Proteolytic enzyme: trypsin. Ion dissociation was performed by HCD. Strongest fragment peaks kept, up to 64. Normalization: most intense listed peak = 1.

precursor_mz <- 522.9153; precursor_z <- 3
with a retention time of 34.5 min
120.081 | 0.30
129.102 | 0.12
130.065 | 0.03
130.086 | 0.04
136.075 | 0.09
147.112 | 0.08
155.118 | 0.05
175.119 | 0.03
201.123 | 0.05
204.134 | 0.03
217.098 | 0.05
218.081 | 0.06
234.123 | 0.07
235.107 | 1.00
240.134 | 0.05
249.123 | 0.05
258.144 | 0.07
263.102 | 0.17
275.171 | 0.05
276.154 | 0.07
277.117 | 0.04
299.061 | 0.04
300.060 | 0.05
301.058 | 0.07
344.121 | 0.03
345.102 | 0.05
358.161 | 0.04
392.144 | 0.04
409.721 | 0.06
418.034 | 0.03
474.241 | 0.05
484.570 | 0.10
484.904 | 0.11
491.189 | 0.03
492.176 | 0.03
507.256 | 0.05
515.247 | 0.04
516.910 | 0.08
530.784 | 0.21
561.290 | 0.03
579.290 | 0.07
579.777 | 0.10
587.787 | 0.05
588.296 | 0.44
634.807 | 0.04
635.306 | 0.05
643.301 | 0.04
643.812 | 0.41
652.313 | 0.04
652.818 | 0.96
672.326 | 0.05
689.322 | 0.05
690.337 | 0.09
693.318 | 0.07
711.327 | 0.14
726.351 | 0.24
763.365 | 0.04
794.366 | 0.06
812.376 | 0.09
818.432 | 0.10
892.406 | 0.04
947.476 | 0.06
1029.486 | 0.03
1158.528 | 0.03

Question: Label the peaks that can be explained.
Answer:
147.112  y1
276.154  y2
690.337  y5
818.432  y6
409.721  y6^2+
947.476  y7
474.241  y7^2+
530.784  y8^2+
588.296  y9^2+
652.818  y10^2+
726.351  y11^2+
484.570  y11^3+
263.102  b2
392.144  b3
129.102  y1-18
130.086  y1-17
258.144  y2-18
672.326  y5-18
579.290  y9-18^2+
579.777  y9-17^2+
643.812  y10-18^2+
235.107  a2
516.910  p-18^3+
249.123  internal-FE-28
277.117  internal-FE
358.161  internal-EDL
120.081  imm(F)
484.904  y11^3+ isotope

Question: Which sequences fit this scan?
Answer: N[+0.9840]FEDLEKEREEK
Confidence: 99%